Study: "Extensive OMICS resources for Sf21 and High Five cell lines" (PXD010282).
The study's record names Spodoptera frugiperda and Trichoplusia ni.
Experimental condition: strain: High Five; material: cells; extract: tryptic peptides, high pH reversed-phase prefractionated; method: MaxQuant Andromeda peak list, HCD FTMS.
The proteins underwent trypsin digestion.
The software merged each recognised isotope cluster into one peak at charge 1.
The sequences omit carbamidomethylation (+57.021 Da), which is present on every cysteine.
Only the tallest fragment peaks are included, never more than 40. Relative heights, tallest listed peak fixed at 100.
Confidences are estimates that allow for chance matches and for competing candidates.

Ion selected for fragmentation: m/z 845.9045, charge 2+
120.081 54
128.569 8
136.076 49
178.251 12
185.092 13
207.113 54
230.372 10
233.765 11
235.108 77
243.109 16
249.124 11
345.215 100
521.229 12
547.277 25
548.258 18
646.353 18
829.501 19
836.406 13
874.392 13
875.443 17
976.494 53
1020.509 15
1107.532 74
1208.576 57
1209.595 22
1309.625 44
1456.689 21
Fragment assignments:
- y3+, 345.215
- y5+, 547.277
- y6+, 646.353
- y8+, 875.443
- y9+, 976.494
- y10+, 1107.532
- y11+, 1208.576
- y12+, 1309.625
- y13+, 1456.689
- b2+, 235.108
- a2+, 207.113
- FT internal, 249.124
- immonium F, 120.081
- immonium Y, 136.076
Peptide candidates: {"AYFTTMTTQVSDPTK": "99%"}
Modifications: none | Calculated monoisotopic mass: 1689.7920 Da | Mass error: +1.5 ppm | Matched intensity: 78%